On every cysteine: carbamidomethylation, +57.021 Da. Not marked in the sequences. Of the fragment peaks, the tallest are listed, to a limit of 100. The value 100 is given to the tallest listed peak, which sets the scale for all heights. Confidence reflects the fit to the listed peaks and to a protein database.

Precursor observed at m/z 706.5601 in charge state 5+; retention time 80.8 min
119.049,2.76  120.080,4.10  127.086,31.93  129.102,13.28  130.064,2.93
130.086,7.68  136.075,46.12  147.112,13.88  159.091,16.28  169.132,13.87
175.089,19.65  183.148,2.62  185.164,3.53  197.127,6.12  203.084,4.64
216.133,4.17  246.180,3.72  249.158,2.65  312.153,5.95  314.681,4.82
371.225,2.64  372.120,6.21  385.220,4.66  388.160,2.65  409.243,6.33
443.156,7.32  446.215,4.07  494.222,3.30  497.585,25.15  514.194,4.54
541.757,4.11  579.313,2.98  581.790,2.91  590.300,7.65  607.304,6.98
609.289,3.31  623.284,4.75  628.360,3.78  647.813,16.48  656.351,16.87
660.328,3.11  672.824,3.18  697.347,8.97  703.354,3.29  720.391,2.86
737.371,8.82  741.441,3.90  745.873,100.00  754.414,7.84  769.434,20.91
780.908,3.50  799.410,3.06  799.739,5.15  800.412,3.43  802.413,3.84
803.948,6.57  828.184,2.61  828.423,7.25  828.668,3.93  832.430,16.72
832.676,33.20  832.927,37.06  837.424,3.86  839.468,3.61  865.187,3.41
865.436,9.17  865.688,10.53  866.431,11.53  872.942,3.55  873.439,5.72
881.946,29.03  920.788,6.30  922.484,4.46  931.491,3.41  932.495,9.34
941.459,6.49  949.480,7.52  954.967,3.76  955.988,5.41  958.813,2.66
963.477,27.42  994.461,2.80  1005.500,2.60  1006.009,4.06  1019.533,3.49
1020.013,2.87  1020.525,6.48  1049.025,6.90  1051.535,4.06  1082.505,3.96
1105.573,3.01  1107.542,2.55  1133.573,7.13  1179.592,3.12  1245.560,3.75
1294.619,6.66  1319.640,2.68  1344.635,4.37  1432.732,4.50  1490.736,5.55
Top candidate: AMSRPILYSNWLSKDYIPVDQEELRDYVK
Estimated probability: 0.99
PTMs: none; Chemical formula: C160H246N40O48S; Calculated monoisotopic mass: 3527.7759 Da; Intensity explained: 64%; Bonds covered: 21 of 28; Taxon: Homo sapiens
Matched peaks: [(129.102, "y1-H2O"), (130.086, "y1-NH3"), (136.075, "immonium Y"), (147.112, "y1"), (159.091, "immonium W"), (169.132, "internal PV-CO"), (175.089, "a2"), (197.127, "internal PV"), (203.084, "b2"), (216.133, "internal SK"), (246.180, "y2"), (312.153, "internal PVD"), (385.220, "b7^2"), (388.160, "internal SNW"), (409.243, "y3"), (446.215, "b4"), (494.222, "internal SKDY"), (497.585, "y12^3"), (581.790, "y9-NH3^2"), (590.300, "y9^2"), (628.360, "a6"), (647.813, "y10^2"), (656.351, "b6"), (660.328, "b11^2"), (697.347, "y11^2"), (741.441, "a7"), (745.873, "y12^2"), (769.434, "b7"), (799.410, "y19^3"), (799.739, "y19^3+i"), (802.413, "y13^2"), (837.424, "y20^3"), (866.431, "y21^3"), (872.942, "b15-H2O^2"), (873.439, "b15-NH3^2"), (881.946, "b15^2"), (920.788, "y22^3"), (932.495, "b8"), (941.459, "y15^2"), (954.967, "b16-NH3^2"), (963.477, "b16^2"), (1005.500, "y16^2"), (1006.009, "y16^2+i"), (1019.533, "b9"), (1020.013, "b17^2"), (1049.025, "y17^2"), (1051.535, "y8"), (1105.573, "y18^2"), (1133.573, "b10"), (1179.592, "y9"), (1294.619, "y10"), (1319.640, "b11"), (1432.732, "b12"), (1490.736, "y12")]

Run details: Source species: Homo sapiens. Conditions of this sample: extract: whole proteome; method: triplex SILAC (light/medium/heavy), basic reversed-phase fractionation, Q Exactive; silac mix: light lenalidomide 1 uM, medium lenalidomide 10 uM, heavy DMSO; fraction: 21. Protease: trypsin. Spectra were acquired by HCD fragmentation.